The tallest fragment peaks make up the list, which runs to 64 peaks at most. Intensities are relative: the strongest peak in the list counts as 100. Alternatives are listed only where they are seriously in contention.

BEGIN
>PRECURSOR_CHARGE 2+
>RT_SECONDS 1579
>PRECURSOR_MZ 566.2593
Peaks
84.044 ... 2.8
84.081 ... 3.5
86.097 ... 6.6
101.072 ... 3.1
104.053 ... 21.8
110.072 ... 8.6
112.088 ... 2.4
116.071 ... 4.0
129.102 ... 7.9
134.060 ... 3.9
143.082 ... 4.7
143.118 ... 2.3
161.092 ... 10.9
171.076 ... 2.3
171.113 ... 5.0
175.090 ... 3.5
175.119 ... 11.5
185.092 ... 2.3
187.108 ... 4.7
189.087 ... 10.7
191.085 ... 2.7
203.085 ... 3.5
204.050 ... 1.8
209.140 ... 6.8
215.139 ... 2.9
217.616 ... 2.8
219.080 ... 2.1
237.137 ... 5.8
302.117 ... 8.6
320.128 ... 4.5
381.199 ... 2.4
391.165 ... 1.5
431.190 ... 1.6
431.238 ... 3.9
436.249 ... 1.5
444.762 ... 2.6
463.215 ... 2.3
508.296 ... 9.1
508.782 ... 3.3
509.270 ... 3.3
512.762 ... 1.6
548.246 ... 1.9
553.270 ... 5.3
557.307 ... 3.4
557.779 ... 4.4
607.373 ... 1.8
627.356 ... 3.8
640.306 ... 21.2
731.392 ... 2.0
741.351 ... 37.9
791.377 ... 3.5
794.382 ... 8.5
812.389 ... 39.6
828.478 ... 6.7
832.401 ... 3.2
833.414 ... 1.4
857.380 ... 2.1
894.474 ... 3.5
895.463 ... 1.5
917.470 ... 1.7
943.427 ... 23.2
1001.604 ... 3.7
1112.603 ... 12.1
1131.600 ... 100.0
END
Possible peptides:
1. TSMATSSQYR - high
Molecular formula: C45H74N14O18S
Share of listed intensity explained: 47%
From protein: Cyclin-dependent kinase 2-associated protein 1 (CDK2AP1, O14519)
Protein's organism: Homo sapiens
Measured neutral mass: 1130.504 Da
Order taken from the database: T1-S2, S7-Y9
Identified fragments: 175.119: y1, 553.270: y4, 640.306: y5, 741.351: y6, 812.389: y7, 943.427: y8, 189.087: b2, 320.128: b3, 391.165: b4, 794.382: y7-H2O, 463.215: y8-H2O^2, 171.076: b2-H2O, 302.117: b3-H2O, 161.092: a2, 175.090: int MA-CO, 191.085: int SM-CO, 203.085: int MA, 219.080: int SM, 84.044: Imm-Q-NH3, 101.072: Imm-Q, 104.053: Imm-M, 112.088: Imm-R-NH3

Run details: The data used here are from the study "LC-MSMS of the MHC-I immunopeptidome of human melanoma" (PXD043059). Source organism: Homo sapiens. Experimental condition: extract: MHC class I immunoprecipitated peptides. These are peptides measured without any protease digest. Recorded on orbitrap.